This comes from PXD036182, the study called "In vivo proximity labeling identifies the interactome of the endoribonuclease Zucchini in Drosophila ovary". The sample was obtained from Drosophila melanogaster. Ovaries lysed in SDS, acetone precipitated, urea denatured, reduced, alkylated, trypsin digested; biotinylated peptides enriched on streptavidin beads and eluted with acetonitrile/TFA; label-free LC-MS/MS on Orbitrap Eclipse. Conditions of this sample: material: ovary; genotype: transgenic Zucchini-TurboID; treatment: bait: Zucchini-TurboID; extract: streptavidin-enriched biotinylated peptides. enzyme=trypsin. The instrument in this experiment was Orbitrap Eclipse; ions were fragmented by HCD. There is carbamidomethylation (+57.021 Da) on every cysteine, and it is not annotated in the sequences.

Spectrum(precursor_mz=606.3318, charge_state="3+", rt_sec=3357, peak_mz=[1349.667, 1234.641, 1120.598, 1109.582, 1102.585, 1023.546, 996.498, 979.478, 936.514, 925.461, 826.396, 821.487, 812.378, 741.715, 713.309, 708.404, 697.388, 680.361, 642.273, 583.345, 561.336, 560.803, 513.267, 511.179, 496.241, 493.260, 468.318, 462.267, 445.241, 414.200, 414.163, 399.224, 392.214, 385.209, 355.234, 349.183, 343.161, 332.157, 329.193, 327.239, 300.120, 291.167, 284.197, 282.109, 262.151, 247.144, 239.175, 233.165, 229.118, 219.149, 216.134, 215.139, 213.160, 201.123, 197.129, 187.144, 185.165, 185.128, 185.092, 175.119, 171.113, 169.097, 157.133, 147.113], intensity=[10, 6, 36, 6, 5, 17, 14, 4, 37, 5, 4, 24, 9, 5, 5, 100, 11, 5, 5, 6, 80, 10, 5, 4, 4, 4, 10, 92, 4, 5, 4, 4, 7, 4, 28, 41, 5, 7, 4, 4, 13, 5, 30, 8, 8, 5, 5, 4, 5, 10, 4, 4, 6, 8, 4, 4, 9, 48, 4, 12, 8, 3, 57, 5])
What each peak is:
m/z 175.119: y1 +R
m/z 262.151: y2 +S
m/z 349.183: y3 +S
m/z 462.267: y4 +I
m/z 561.336: y5 +V
m/z 708.404: y6 +F
m/z 821.487: y7 +I
m/z 936.514: y8 +D
m/z 1023.546: y9 +S
m/z 1120.598: y10 +P
m/z 560.803: y10++
m/z 1234.641: y11 +N
m/z 1349.667: y12 +D
m/z 185.128: b2 +AI
m/z 284.197: b3 +V
m/z 355.234: b4 +A
m/z 468.318: b5 +I
m/z 583.345: b6 +D
m/z 697.388: b7 +N
m/z 996.498: b10 +PSD
m/z 1109.582: b11 +I
m/z 332.157: y3-NH3
m/z 445.241: y4-NH3
m/z 1102.585: y10-H2O
m/z 680.361: b7-NH3
m/z 979.478: b10-NH3
m/z 157.133: a2
m/z 327.239: a4
m/z 171.113: int VA
m/z 185.092: int PS
m/z 185.165: int IV-CO
m/z 201.123: int IS
m/z 213.160: int IV
m/z 219.149: int FV-CO
m/z 229.118: int ID
m/z 247.144: int FV
m/z 282.109: int PSD-H2O
m/z 300.120: int PSD
m/z 343.161: int IDN
m/z 399.224: int VAID
m/z 414.163: int DNPS
m/z 414.200: int AIDN
Sequences that fit:
1. AIVAIDNPSDIFVISSR - 99%
Formula: C81H133N21O26 | Monoisotopic mass: 1815.9731 Da | Precursor neutral mass: 1815.974 Da